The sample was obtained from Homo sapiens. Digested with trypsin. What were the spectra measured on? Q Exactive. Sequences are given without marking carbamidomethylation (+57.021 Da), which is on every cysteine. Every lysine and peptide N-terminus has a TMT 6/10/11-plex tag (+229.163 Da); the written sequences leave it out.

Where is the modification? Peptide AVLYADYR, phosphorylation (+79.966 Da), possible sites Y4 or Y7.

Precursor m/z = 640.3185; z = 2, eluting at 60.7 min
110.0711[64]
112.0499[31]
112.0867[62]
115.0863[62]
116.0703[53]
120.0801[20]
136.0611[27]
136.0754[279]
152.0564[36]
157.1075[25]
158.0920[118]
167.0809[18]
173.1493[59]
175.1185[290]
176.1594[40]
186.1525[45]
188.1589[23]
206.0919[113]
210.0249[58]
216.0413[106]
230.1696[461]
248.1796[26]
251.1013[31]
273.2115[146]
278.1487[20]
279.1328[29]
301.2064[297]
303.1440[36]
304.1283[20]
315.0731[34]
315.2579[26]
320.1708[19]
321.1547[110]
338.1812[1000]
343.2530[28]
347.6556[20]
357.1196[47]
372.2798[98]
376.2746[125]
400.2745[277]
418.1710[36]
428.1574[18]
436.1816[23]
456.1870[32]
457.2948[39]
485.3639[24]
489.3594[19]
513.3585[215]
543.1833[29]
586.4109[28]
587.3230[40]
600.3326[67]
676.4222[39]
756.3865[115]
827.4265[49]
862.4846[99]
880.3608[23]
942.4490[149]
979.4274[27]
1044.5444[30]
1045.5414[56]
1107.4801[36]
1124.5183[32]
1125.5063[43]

Supporting ion data: y2 at 338.1812, b4 at 756.3865 and b6 at 942.4490. Fit: Y4, not Y7. The position is Y4, as in AVLY[+79.9663]ADYR.

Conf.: firm, 99%
Assigned peaks: 112.0867 is Imm-R-NH3, 136.0754 is Imm-Y, 157.1075 is y1-H2O, 158.0920 is y1-NH3, 175.1185 is y1, 216.0413 is Imm-Y(ph), 230.1696 is intact tag, 273.2115 is a1, 301.2064 is b1, 315.0731 is Y[+79.9663]A internal, 320.1708 is y2-H2O, 321.1547 is y2-NH3, 338.1812 is y2, 357.1196 is LY[+79.9663] internal, 372.2798 is a2, 400.2745 is b2, 428.1574 is LY[+79.9663]A internal, 436.1816 is y3-NH3, 456.1870 is VLY[+79.9663] internal, 485.3639 is a3, 513.3585 is b3, 543.1833 is LY[+79.9663]AD internal, 756.3865 is b4, 827.4265 is b5, 880.3608 is y6, 942.4490 is b6, 979.4274 is y7